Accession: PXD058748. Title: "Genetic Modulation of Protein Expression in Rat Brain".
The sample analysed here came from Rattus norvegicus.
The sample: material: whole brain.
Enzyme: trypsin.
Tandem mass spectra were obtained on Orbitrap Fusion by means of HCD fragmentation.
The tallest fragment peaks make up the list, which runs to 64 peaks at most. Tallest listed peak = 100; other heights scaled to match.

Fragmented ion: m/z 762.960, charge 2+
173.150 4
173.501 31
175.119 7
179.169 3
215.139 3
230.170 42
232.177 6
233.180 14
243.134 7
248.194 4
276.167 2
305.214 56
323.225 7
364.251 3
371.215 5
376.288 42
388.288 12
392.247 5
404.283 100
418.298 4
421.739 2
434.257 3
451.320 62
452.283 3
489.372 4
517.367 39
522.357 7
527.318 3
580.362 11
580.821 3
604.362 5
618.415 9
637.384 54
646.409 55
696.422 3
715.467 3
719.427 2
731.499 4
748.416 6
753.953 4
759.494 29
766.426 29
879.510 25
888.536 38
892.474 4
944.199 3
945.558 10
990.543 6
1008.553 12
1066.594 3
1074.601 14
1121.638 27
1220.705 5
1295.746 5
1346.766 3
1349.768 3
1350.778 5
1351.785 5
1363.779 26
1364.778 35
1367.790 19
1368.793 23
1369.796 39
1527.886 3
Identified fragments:
- y1 +K(+304.21), 451.32
- y2 +E, 580.36
- y3 +G, 637.38
- y4 +E, 766.43
- y5 +L, 879.51
- y6 +E, 1008.55
- y7 +L, 1121.64
- b1 +(+304.21)-V, 404.28
- b2 +L, 517.37
- b3 +E, 646.41
- b4 +L, 759.49
- b5 +E, 888.54
- b6 +G, 945.56
- b7 +E, 1074.60
- y4-H2O, 748.42
- y6-H2O, 990.54
- a1, 376.29
- a2, 489.37
- a3, 618.42
- a4, 731.50
- p-H2O++, 753.95
- int. LE-CO, 215.14
- int. LE, 243.13
- whole tag, 305.21
ID: (+304.21)-VLELEGEK(+304.21)
How sure: 99%
Mods: a TMTpro tag on the N-terminus and a TMTpro tag on K8; Chemical formula: C56[13C]14H119N11[15N]4O21; Monoisotopic mass: 1523.9056 Da; Intensity explained: 64%; Bonds covered: 7 of 7; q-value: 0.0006; Protein match: COP9 signalosome complex subunit 2 (Cops2, P61203); Neutral mass: 1523.905 Da; Residues the ladder does not order: none